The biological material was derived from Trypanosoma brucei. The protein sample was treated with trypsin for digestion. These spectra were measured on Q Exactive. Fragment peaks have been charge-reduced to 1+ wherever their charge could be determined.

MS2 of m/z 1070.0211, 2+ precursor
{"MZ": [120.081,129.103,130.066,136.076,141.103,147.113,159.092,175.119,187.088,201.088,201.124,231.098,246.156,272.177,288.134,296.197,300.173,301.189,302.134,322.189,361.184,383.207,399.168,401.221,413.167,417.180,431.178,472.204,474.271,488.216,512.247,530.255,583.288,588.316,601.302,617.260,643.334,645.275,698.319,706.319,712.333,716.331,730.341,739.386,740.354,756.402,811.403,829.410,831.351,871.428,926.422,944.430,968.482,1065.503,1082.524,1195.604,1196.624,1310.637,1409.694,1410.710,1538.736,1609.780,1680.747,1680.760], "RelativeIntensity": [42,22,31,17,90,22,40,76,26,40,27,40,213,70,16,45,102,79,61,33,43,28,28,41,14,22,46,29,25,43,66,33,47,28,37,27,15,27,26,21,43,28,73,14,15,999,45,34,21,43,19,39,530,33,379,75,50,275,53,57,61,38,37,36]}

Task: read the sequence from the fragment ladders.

In neutral form, the 2+ precursor at m/z 1070.0211 has a mass of 2138.028 Da.

y ladder, read from the C-terminal end, beginning with water plus a proton (19.018):
y1 175.119: +156.101 = R
y2 246.156: +71.037 = A
y3 361.184: +115.028 = D
y4 474.271: +113.087 = L/I
y5 588.316: +114.045 = N
y7 756.402: +168.086 = a gap, perhaps A + P
y8 871.428: +115.026 = D
y9 968.482: +97.054 = P
y10 1082.524: +114.042 = N
y11 1195.604: +113.080 = L/I
y12 1310.637: +115.033 = D
y13 1409.694: +99.057 = V
y14 1538.736: +129.042 = E
y15 1609.780: +71.044 = A
Step from the final y ion to the whole peptide (MH+): 529.25 = residues left unassigned

b ions in order from the N-terminus, measured from a proton (1.007):
b2 300.173: +299.166 = a gap, perhaps L/I + W
b3 401.221: +101.048 = T
b4 530.255: +129.034 = E
b5 601.302: +71.047 = A
b6 730.341: +129.039 = E
b7 829.410: +99.069 = V
b8 944.430: +115.020 = D

So far the sequence reads {299.166}TEAEVDLNPD{168.086}NLDAR, with masses in place of the unread parts. I and L are not distinguished.

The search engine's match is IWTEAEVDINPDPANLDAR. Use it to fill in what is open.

299.166 Da is IW, whose residues add up to 299.163.
168.086 Da is PA, whose residues add up to 168.090.
The peptide's calculated mass is 2138.028 Da.

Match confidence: very strong
Annotation:
ion	m/z
y7	756.402
y9	968.482
y10	1082.524
y12	1310.637
y2	246.156
b2	300.173
y1	175.119
y11	1195.604
b6	730.341
a2	272.177
b4-H2O	512.247
internal TEA	302.134
y14	1538.736
y13	1409.694
b5-H2O	583.288
internal TEAE	431.178
b7-H2O	811.403
b6-H2O	712.333
y3	361.184
internal WTEA	488.216
y8	871.428
b3	401.221
internal EA	201.088
internal TE	231.098
imm. W	159.092
b8	944.430
y15	1609.780
b5	601.302
b7	829.410
b4	530.255
y10-NH3	1065.503
internal WTE-H2O	399.168
b3-H2O	383.207
y5	588.316
y4	474.271
internal WTE	417.180
b8-H2O	926.422
internal WT	288.134
y7-NH3	739.386